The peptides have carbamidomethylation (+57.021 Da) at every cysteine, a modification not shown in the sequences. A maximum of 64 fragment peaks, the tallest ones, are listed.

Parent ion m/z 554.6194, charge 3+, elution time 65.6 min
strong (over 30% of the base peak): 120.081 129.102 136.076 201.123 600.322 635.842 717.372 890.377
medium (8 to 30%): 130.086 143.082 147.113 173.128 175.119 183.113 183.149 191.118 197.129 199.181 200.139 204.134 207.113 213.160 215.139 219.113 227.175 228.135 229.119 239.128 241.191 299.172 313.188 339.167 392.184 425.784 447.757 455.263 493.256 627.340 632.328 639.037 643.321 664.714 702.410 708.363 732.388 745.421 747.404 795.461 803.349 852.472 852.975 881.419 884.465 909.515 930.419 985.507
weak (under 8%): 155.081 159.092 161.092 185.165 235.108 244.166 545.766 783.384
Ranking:
1. DLYATITHSVREEK (99%)
Mods: none | Elemental formula: C72H116N20O25 | Theoretical neutral mass: 1660.8420 Da | Precursor error: -3.4 ppm | Matched intensity: 42% | Bond coverage: 7 of 13 | Protein: Sarcoma antigen 1 (SAGE1, Q9NXZ1) | Protein positions: 479-492 | Stretches of unproven order: D1-L2, T5-I6, S9-E13
Identified fragments:
y1 147.113
y6 747.404
y7 884.465
y8 985.507
y8(2+) 493.256
y10(2+) 600.322
y11(2+) 635.842
y12(2+) 717.372
b2 229.119
b3 392.184
y1-18 129.102
y1-17 130.086
y12-18(2+) 708.363
a2 201.123
imm Y 136.076

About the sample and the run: Species: Homo sapiens. The sample: strain: U2OS; treatment: hydroxyurea; time: 24 h; extract: His10-SUMO-2 conjugate purification (denaturing). The enzyme used for digestion was trypsin. The method of fragmentation was HCD.